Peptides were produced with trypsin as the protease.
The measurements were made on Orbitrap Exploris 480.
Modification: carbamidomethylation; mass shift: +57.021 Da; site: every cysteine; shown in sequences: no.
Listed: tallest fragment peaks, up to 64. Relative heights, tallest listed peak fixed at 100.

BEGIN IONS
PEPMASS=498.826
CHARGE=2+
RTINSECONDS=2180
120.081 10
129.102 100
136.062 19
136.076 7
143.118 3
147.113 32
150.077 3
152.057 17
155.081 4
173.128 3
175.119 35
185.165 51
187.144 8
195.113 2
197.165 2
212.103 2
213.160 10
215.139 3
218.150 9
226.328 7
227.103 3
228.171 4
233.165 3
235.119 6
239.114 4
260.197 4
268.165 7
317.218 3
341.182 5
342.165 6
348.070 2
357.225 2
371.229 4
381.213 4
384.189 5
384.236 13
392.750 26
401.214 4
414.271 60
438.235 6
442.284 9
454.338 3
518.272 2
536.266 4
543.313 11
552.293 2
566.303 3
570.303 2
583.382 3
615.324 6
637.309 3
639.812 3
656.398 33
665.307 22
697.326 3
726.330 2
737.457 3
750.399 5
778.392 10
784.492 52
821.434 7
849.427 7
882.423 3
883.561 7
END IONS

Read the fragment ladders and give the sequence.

The precursor ion at m/z 498.826 carries charge 2+, so its neutral mass is 995.637 Da.

The y ions, taken from the C-terminus, build up from water plus a proton (19.018):
y1 147.113: +128.095 = K
y2 260.197: +113.084 = L/I
y3 317.218: +57.021 = G
y4 414.271: +97.053 = P
y5 543.313: +129.042 = E
y6 656.398: +113.085 = L/I
y7 784.492: +128.094 = K
y8 883.561: +99.069 = V
Between the last y ion and the whole peptide (MH+): 113.08 = L/I

b series | from N-terminus | start H+ (1.007):
b2 213.160: +212.153 = a gap, perhaps L/I + V
b4 454.338: +241.178 = a gap, perhaps K + L/I
b5 583.382: +129.044 = E
b7 737.457: +154.075 = a gap, perhaps G + P
Interval from the last b ion to the full peptide (MH+ less H2O): 241.18 = a gap, perhaps K + L/I

The peptide in the match is LVKLEPGLK, at 995.638 Da by calculation. Note that the steps do not separate L from I.

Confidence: 0.99
Labelled peaks:
129.102  y1-H2O
147.113  y1
155.081  internal-PG
185.165  a2
213.160  b2
227.103  internal-EP
228.171  internal-VK
260.197  y2
268.165  internal-PGL
317.218  y3
371.229  internal-KLE
384.236  y7-NH3++
392.750  y7++
414.271  y4
442.284  y8++
454.338  b4
543.313  y5
583.382  b5
656.398  y6
737.457  b7
784.492  y7
883.561  y8